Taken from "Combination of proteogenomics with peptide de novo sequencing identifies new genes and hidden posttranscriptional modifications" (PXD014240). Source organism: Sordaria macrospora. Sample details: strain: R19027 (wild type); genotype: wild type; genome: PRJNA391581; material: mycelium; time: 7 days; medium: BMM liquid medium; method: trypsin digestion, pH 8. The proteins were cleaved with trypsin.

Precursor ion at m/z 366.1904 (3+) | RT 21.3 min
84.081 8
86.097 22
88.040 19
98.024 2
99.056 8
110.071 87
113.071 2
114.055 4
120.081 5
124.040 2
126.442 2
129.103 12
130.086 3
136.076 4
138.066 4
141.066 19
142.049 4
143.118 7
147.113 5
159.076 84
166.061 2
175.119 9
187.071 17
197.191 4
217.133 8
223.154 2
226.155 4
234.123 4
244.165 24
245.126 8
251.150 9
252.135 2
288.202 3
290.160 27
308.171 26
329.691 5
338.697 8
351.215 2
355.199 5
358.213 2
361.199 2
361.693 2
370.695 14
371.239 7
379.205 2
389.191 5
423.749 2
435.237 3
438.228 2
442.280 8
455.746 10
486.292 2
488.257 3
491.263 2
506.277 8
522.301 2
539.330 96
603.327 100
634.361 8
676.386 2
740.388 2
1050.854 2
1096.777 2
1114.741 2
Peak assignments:
175.119 y1 +R
288.202 y2 +L
435.237 y3 +M(+15.99)
506.277 y4 +A
603.327 y5 +P
740.388 y6 +H
370.695 y6++
455.746 y8++ +GL
491.263 y9++ +A
187.071 b2 +DA
371.239 y3-CH4SO
442.280 y4-CH4SO
245.126 y4-NH3++
539.330 y5-CH4SO
676.386 y6-CH4SO
338.697 y6-CH4SO++
423.749 y8-CH4SO++
88.040 a1
159.076 a2
223.154 int LH-CO
251.150 int LH
308.171 int GLH
379.205 int AGLH
86.097 imm. L/I
110.071 imm. H
Best hit: DAGLHPAM(+15.99)LR
Certainty: very high
Not ruled out: nothing close
Modified residues: oxidation on M8 | Molecular formula: C46H77N15O14S | Calculated monoisotopic mass: 1095.5495 Da | Precursor mass error: -0.1 ppm | Bond coverage: 8 of 9 | Source protein: RNA helicase (SMACR_05246, A0A8S8ZUH8) | Observed mass: 1095.549 Da | Order not shown by the fragments: G3-L4